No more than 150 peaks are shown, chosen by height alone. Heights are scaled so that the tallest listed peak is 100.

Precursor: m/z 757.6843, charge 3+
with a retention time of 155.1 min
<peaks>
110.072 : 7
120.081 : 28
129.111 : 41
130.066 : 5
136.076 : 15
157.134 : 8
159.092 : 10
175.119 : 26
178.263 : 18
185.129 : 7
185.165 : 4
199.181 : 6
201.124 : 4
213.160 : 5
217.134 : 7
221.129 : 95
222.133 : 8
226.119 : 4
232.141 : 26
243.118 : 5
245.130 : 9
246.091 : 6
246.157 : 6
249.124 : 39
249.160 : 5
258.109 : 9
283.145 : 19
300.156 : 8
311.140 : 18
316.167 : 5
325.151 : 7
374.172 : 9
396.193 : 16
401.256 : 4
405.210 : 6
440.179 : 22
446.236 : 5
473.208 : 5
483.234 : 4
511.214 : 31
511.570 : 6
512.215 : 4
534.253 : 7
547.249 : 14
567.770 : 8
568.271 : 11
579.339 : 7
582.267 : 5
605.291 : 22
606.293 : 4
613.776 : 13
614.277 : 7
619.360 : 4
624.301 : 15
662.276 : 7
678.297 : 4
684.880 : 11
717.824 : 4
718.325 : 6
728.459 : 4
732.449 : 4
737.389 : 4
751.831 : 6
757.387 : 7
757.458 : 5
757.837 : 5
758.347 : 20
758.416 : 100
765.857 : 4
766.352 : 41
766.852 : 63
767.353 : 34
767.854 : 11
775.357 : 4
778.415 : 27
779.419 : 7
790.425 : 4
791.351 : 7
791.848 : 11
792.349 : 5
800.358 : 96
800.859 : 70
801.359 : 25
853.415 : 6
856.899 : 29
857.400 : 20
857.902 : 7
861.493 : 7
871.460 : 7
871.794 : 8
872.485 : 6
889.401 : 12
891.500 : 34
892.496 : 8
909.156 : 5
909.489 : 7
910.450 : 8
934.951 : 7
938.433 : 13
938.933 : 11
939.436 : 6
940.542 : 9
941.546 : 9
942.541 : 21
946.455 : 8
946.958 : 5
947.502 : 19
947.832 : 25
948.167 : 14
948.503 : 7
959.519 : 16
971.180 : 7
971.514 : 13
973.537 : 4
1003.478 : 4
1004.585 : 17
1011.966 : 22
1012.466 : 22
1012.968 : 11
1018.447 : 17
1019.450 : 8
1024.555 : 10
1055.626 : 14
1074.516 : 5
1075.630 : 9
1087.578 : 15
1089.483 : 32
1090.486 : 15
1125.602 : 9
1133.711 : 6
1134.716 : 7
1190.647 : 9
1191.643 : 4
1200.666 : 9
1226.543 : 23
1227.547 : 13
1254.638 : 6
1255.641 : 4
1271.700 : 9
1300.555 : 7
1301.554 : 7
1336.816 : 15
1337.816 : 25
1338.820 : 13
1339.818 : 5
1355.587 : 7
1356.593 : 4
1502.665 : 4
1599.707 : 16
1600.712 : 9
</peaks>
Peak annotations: y1 +R = 175.119, y4 +EQD = 547.249, y5 +D = 662.276, y6 +L = 775.357, y7 +N = 889.401, y8 +E = 1018.447, y9 +A = 1089.483, y10 +H = 1226.543, y10++ = 613.776, y11 +E = 1355.587, y11++ = 678.297, y12 +F = 1502.665, y12++ = 751.831, y13 +P = 1599.707, y13++ = 800.358, y14++ +L = 856.899, y15++ +Y = 938.433, y16++ +F = 1011.966, b2 +TF = 249.124, b3 +F = 396.193, y13-H2O++ = 791.351, y13-NH3++ = 791.848, a2 = 221.129, internal PFE = 374.172, internal PFEHA = 582.267, immonium H = 110.072, immonium F = 120.081, immonium Y = 136.076, a2 isotope = 222.133, y10++ isotope = 614.277, y13-NH3++ isotope = 792.349, y13++ isotope = 800.859, y13++ 2nd isotope = 801.359, y14++ isotope = 857.400, y14++ 2nd isotope = 857.902, y15++ isotope = 938.933, y15++ 2nd isotope = 939.436, y16++ isotope = 1012.466, y16++ 2nd isotope = 1012.968, y8 isotope = 1019.450, y9 isotope = 1090.486, y10 isotope = 1227.547, y11 isotope = 1356.593, y13 isotope = 1600.712
Possible identities:
1. TFFYLPFEHAENLDEQDR: 99%
Formula: C104H143N25O33
Explained intensity: 40%
Cleavages seen: 14 of 17
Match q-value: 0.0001
Protein: Hypothetical conserved protein (RHE_CH02538, Q2K773)
Stretches of unproven order: T1-F2, E15-D17

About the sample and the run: Sample species: Rhizobium etli CFN 42. The digest was prepared with trypsin. These are HCD spectra acquired on LTQ.